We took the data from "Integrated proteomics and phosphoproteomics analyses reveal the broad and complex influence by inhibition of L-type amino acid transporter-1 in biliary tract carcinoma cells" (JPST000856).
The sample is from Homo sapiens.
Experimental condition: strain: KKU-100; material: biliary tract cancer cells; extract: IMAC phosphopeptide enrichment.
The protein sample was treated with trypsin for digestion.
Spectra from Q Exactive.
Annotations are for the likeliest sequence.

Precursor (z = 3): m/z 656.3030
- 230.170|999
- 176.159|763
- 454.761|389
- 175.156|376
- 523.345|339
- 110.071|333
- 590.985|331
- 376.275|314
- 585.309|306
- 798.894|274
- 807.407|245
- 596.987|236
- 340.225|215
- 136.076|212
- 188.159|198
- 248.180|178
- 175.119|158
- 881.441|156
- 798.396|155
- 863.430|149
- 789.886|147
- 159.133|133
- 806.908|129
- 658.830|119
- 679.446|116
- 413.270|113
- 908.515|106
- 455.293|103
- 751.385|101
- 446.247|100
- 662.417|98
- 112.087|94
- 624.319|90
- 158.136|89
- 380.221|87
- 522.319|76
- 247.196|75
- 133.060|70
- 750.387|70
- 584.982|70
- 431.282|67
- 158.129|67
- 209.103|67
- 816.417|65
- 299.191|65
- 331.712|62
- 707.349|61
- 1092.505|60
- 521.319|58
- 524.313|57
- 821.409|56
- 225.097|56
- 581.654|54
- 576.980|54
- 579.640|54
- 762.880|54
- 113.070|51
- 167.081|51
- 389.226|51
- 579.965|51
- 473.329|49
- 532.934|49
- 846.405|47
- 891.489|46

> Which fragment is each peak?
376.275 = y(1), 523.345 = y(2), 679.446 = y(3), 340.225 = y(3) 2+, 908.515 = y(5), 454.761 = y(5) 2+, 624.319 = y(8) 2+, 662.417 = y(3)-NH3, 331.712 = y(3)-NH3 2+, 389.226 = y(4)-NH3 2+, 891.489 = y(5)-NH3, 446.247 = y(5)-NH3 2+, 658.830 = y(9)-H3PO4 2+, 455.293 = b(2)-H3PO4, 110.071 = immonium H, 112.087 = immonium R-NH3, 230.170 = intact tag

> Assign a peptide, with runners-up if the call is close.
  [TMT6plex]-S[Phospho]RS[Phospho]HSDNDRFK[TMT6plex], probability 85%
  [TMT6plex]-S[Phospho]RSHS[Phospho]DNDRFK[TMT6plex], probability 15%
The fragments leave the site open.

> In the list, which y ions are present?
y1, y2, y3, y5 and y8.

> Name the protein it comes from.
Serine/arginine-rich splicing factor 10 (SRSF10, O75494), residues 156 to 166.

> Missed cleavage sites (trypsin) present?
2, C-terminal to R2 and R9.

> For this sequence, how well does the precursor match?
The theoretical m/z is 656.3028, which gives an error of +0.3 ppm.